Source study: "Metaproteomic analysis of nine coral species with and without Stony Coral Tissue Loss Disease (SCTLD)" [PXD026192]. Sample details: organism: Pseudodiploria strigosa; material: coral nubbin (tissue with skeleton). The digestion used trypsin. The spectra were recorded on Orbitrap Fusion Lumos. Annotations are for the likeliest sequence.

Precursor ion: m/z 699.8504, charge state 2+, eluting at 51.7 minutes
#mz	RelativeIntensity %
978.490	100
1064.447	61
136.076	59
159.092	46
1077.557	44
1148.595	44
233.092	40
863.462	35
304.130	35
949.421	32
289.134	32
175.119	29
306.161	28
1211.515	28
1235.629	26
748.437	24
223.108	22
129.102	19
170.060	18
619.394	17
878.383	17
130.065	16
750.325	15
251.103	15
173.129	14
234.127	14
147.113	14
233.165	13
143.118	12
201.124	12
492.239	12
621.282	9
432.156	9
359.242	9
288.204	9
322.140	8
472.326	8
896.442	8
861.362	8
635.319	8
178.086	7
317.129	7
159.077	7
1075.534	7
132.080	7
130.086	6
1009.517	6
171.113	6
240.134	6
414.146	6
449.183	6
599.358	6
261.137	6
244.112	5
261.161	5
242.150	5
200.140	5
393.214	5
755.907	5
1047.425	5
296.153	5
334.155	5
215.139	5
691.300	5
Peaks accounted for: y1 at 175.119, y2 at 288.204, y3 at 359.242, y4 at 472.326, y5 at 619.394, y6 at 748.437, y7 at 863.462, y8 at 978.490, y9 at 1077.557, y10 at 1148.595, y11 at 1235.629, b2 at 251.103, b3 at 322.140, b2-H2O at 233.092, b3-H2O at 304.130, a2 at 223.108, int. AV-CO at 143.118, int. SA at 159.077, int. AV at 171.113, int. FL-CO at 233.165, int. FL at 261.161, immonium Y at 136.076
Putative IDs:
  YSAVDDEFLALR (near certain, 99%)
Precursor mass error: +2.5 ppm
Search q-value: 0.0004
Residues the ladder does not order: none